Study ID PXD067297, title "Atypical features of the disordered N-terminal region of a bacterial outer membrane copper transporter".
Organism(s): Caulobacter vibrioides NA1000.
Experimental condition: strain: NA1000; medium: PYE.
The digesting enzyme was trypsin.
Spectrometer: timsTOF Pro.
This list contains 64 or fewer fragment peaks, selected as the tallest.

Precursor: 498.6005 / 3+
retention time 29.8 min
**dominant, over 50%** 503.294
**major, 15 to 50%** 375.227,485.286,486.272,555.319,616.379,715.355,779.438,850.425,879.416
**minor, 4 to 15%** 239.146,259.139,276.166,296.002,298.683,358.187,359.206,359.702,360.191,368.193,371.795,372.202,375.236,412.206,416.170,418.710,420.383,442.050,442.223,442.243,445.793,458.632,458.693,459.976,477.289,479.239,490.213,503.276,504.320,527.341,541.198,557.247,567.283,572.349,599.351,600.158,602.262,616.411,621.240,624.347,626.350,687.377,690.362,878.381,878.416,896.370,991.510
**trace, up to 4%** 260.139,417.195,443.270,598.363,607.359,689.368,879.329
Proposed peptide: VREGLC[+57.0215]YLQVTR (confident, 99%)
Molecular formula: C64H108N20O19S
Precursor error: -1.6 ppm
Share of listed intensity explained: 55%
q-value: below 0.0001
Protein: Probable branched-chain-amino-acid aminotransferase (CCNA_01818, A0A0H3CAD9)
Measured neutral mass: 1492.780 Da
Residues whose order the peaks leave open: V1-G4, T11-R12
Labelled peaks:
b2-NH3	239.146
y2-NH3	259.139
y2	276.166
b6(2+)	358.187
b3-NH3	368.193
y3	375.236
b4	442.243
y4-H2O	485.286
y4-NH3	486.272
y4	503.294
b5	555.319
y5-H2O	598.363
y5-NH3	599.351
y5	616.379
b6	715.355
y6	779.438
a7	850.425
b7	878.416
b8	991.510